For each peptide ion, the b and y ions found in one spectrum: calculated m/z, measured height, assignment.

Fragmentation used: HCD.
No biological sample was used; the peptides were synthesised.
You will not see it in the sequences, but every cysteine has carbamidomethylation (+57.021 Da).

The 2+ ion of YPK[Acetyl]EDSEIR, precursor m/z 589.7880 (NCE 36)
175.119	18	y1
261.123	4	b2
288.203	38	y2
417.246	2	y3
431.229	15	b3
459.730	7	y7 2+
504.278	32	y4
508.256	100	y8 2+
560.271	2	b4
619.305	28	y5
748.347	67	y6
918.453	78	y7
1015.505	23	y8

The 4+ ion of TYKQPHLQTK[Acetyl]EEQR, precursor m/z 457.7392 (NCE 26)
175.119	13	y1
265.118	12	b2
281.135	1	y4 2+
303.178	38	y2
378.195	4	b6 2+
393.213	3	b3
423.231	6	b10 3+
432.220	57	y3
434.737	3	b7 2+
466.245	3	b11 3+
498.767	25	b8 2+
521.272	11	b4
521.946	5	y12 3+
549.291	49	b9 2+
561.263	100	y4
634.343	18	b10 2+
654.339	3	y10 2+
698.865	8	b11 2+
755.383	5	b6
868.468	5	b7
1097.574	1	b9

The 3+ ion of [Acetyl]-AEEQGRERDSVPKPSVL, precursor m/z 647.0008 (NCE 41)
132.102	8	y1
231.170	15	y2
243.098	16	b2
372.140	6	b3
415.255	15	y4
499.736	14	b8 2+
557.250	93	b9 2+
600.766	66	b10 2+
640.403	3	y6
650.300	46	b11 2+
698.826	21	b12 2+
713.321	6	b6
762.874	100	b13 2+
811.400	2	b14 2+
854.916	4	b15 2+
1113.492	3	b9
1396.645	7	b12

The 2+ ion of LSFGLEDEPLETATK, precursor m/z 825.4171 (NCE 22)
147.113	4	y1
201.123	7	b2
248.160	8	y2
319.198	11	y3
348.192	3	b3
405.213	22	b4
420.245	22	y4
518.297	23	b5
549.288	6	y5
623.314	3	y11 2+
647.340	13	b6
651.825	4	y12 2+
662.372	1	y6
725.359	100	y13 2+
759.425	40	y7
762.367	9	b7
768.875	15	y14 2+
888.467	13	y8
891.409	10	b8
1003.494	28	y9
1101.546	1	b10
1132.537	36	y10
1230.589	3	b11
1245.621	7	y11
1302.642	15	y12
1331.637	2	b12
1449.711	3	y13

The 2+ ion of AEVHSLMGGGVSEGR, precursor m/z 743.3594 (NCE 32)
175.119	4	y1
201.087	21	b2
232.140	18	y2
300.155	3	b3
361.183	2	y3
437.214	28	b4
448.215	6	y4
524.246	25	b5
525.256	3	y11 2+
547.283	2	y5
593.785	62	y12 2+
604.305	5	y6
637.330	13	b6
643.320	15	y13 2+
661.326	13	y7
707.841	2	y14 2+
718.348	63	y8
768.371	7	b7
825.392	2	b8
849.388	63	y9
939.435	2	b10
962.472	47	y10
1038.504	2	b11
1049.504	100	y11
1186.563	19	y12
1285.632	3	y13

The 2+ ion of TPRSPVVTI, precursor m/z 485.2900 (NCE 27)
132.102	18	y1
233.150	76	y2
270.150	3	b5 2+
319.685	6	b6 2+
332.218	3	y3
369.219	8	b7 2+
419.743	12	b8 2+
442.241	2	b4
638.362	49	b6
737.430	100	b7
838.478	22	b8

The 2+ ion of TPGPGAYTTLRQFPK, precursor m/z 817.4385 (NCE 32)
147.113	26	y1
199.108	20	b2
244.166	58	y2
256.129	8	b3
391.234	8	y3
481.241	6	b6
519.293	4	y4
577.322	4	y9 2+
644.304	5	b7
675.394	10	y5
689.878	78	y12 2+
695.859	15	b13 2+
718.388	88	y13 2+
744.386	4	b14 2+
745.352	5	b8
766.915	100	y14 2+
788.478	6	y6
889.525	17	y7
990.573	35	y8
1153.636	51	y9
1224.674	10	y10
1281.695	21	y11
1378.748	14	y12
1390.711	19	b13
1435.769	51	y13

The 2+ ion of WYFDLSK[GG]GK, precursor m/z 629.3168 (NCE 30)
147.113	1	y1
204.134	5	y2
350.150	20	b2
446.272	9	y3
454.745	1	y7 2+
497.218	2	b3
533.304	22	y4
536.277	1	y8 2+
612.245	2	b4
646.388	20	y5
761.415	30	y6
908.484	100	y7
1071.547	28	y8

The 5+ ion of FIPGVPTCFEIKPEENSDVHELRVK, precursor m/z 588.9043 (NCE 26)
147.113	3	y1
261.160	50	b2
391.238	15	y6 2+
415.234	3	b4
440.772	44	y7 2+
514.302	16	b5
515.366	6	y4
517.930	11	y13 3+
541.801	3	y9 2+
560.629	10	y14 3+
598.323	15	y15 3+
598.823	3	y10 2+
611.355	2	b6
641.337	21	y16 3+
644.409	10	y5
663.344	3	y11 2+
690.360	85	y17 3+
743.704	34	y18 3+
776.392	66	y13 2+
777.386	42	y19 3+
781.468	8	y6
809.737	100	y20 3+
840.439	11	y14 2+
842.760	6	y21 3+
861.767	8	y22 3+
872.433	2	b8
896.981	5	y15 2+
961.503	3	y16 2+
1035.037	2	y17 2+

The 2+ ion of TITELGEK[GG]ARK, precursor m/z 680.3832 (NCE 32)
147.113	5	y1
215.139	38	b2
303.214	5	y2
316.187	13	b3
374.251	7	y3
401.730	2	y6 2+
445.229	14	b4
458.272	18	y7 2+
522.793	7	y8 2+
573.317	68	y9 2+
607.330	3	b10 2+
616.389	10	y4
629.859	8	y10 2+
745.432	13	y5
802.453	100	y6
915.537	47	y7
1044.580	30	y8
1145.627	90	y9
1213.654	2	b10

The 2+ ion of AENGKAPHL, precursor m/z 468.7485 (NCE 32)
132.102	4	y1
201.087	66	b2
269.161	52	y2
283.176	3	y5 2+
311.687	9	y6 2+
315.130	7	b3
366.214	100	y3
368.709	42	y7 2+
372.151	2	b4
403.201	20	b8 2+
433.230	14	y8 2+
437.251	37	y4
500.246	4	b5
565.346	12	y5
571.283	8	b6
622.367	43	y6
668.336	10	b7
736.410	58	y7
805.395	3	b8
865.453	4	y8